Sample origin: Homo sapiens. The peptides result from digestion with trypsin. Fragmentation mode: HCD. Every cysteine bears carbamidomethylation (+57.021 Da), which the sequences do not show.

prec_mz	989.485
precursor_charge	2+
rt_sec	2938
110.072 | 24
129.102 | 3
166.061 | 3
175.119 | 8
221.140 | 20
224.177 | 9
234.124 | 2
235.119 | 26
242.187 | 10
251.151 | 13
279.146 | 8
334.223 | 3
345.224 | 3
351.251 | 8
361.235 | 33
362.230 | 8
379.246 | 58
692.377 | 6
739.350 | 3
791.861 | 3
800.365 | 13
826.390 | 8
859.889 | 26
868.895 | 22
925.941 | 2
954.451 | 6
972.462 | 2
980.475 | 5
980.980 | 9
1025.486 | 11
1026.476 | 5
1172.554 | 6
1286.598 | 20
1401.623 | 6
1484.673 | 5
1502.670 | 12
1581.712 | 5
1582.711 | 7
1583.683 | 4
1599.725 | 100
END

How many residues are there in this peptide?
Length: 17 residues.

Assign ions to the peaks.
175.119 = y1; 345.224 = y3; 739.350 = y6; 826.390 = y7; 954.451 = y8; 1025.486 = y9; 1172.554 = y10; 1286.598 = y11; 1401.623 = y12; 1502.670 = y13; 1599.725 = y14; 800.365 = y14^2; 868.895 = y15^2; 242.187 = b2; 379.246 = b3; 692.377 = b6; 1484.673 = y13-18; 1581.712 = y14-18; 1582.711 = y14-17; 859.889 = y15-18^2; 224.177 = b2-18; 361.235 = b3-18; 351.251 = a3; 980.475 = precursor-18^2; 980.980 = precursor-17^2; 235.119 = internal HP; 251.151 = internal LH; 110.072 = immonium H

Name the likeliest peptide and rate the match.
{"KLHPTDNFAQSSCFGLR": "99%"}

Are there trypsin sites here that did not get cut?
1, on the C-terminal side of K1.